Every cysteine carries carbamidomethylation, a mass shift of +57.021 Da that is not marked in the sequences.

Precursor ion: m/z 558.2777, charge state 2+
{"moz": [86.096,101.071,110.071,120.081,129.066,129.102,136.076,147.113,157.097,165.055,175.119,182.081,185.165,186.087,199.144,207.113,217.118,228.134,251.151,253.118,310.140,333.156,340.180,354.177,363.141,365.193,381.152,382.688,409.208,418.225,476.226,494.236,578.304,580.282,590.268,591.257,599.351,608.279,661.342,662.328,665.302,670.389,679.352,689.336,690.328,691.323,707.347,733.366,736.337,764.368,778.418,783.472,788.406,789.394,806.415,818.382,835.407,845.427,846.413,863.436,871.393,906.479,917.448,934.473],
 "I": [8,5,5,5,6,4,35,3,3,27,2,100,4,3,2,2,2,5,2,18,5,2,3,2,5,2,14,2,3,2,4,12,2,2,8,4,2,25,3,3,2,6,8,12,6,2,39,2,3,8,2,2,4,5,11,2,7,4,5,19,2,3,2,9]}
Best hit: ENHLNVVGAY
Est. probability: 99%
Modifications: none; Molecular formula: C49H74N14O16; Theoretical neutral mass: 1114.5407 Da; Precursor mass error: +0.1 ppm; Matched intensity: 80%
Matched peaks:
86.096 immonium L/I
101.071 int. GA-CO
110.071 immonium H
129.066 int. GA
129.102 int. VG-CO
136.076 immonium Y
157.097 int. VG
182.081 y1
199.144 int. VV
228.134 int. LN
251.151 int. HL
253.118 y2
310.140 y3
354.177 b6(2+)
363.141 b3-H2O
365.193 int. NHL
381.152 b3
409.208 y4
476.226 b4-H2O
494.236 b4
580.282 a5
590.268 b5-H2O
591.257 b5-NH3
608.279 b5
679.352 a6
689.336 b6-H2O
690.328 b6-NH3
707.347 b6
778.418 a7
788.406 b7-H2O
789.394 b7-NH3
806.415 b7
845.427 b8-H2O
846.413 b8-NH3
863.436 b8
906.479 a9
917.448 b9-NH3
934.473 b9

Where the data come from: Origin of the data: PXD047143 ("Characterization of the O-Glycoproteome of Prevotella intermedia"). Organism(s): Prevotella intermedia ATCC 25611 = DSM 20706. The sample: strain: ATCC 25611. The digesting enzyme was trypsin. The mass spectrometer was Orbitrap Fusion Lumos.